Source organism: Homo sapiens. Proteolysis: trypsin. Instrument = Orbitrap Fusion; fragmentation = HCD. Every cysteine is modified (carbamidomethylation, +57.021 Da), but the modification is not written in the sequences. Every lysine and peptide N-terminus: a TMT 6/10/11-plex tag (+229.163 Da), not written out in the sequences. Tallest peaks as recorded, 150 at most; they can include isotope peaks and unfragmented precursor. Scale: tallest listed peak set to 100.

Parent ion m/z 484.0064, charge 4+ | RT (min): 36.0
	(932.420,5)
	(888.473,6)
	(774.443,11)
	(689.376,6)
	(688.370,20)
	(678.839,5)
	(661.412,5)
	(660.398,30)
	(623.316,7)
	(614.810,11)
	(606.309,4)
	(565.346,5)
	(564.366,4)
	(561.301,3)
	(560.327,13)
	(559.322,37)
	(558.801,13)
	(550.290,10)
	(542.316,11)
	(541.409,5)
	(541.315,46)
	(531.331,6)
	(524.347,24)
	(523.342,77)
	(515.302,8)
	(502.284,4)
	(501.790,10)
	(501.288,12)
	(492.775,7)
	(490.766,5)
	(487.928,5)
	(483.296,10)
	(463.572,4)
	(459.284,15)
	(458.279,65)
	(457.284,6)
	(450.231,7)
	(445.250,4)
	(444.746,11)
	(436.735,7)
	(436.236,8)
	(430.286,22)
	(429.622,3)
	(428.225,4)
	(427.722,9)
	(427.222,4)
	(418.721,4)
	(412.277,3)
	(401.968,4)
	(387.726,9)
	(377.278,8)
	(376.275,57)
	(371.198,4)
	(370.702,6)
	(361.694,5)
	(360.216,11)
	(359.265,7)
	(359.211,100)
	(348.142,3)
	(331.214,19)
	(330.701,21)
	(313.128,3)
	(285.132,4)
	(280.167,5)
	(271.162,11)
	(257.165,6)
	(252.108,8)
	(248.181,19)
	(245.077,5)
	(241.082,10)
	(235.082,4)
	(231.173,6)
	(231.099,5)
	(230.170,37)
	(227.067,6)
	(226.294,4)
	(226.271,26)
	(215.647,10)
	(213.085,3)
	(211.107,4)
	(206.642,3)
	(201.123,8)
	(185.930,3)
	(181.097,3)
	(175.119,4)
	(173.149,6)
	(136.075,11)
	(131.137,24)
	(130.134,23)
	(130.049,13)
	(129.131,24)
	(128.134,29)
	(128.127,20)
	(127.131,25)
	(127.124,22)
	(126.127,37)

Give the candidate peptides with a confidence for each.
EVTEEDLNNHFK
Reliability: 99%

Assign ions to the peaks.
y1	376.275
y2	523.342
y3	660.398
y3++	330.701
y4	774.443
y4++	387.726
y5	888.473
y5++	444.746
y6++	501.288
y7++	558.801
y8++	623.316
b1	359.211
b2	458.279
b3	559.322
b4	688.370
y5-NH3++	436.236
y6-NH3++	492.775
y7-NH3++	550.290
y8-NH3++	614.810
y9-H2O++	678.839
b3-H2O	541.315
a1	331.214
a2	430.286
a3	531.331
internal VT	201.123
internal TE-H2O	213.085
internal ED-H2O	227.067
internal TE	231.099
internal ED	245.077
internal NH	252.108
internal HF	285.132
tag ion	230.170
reporter	126.127
reporter	127.124
reporter	127.131
reporter	128.127
reporter	128.134
reporter	129.131
reporter	130.134
reporter	131.137
tag ion 13C	231.173
b1 13C	360.216
y1 13C	377.278
y5-NH3++ 13C	436.735
y5++ 13C	445.250
b2 13C	459.284
y6++ 13C	501.790
y2 13C	524.347
b3-H2O 13C	542.316
b3 13C	560.327
b4 13C	689.376

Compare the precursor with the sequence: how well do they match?
That is an error of -1.5 ppm, since the calculated m/z is 484.0071.

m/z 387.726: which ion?
At m/z 387.726 the ion is y4++, which denotes the last 4 residues (NHFK), charge 2+.

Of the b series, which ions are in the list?
b1, b2, b3 and b4.

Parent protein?
3-hydroxyisobutyryl-CoA hydrolase, mitochondrial (HIBCH, Q6NVY1), residues 366 to 377.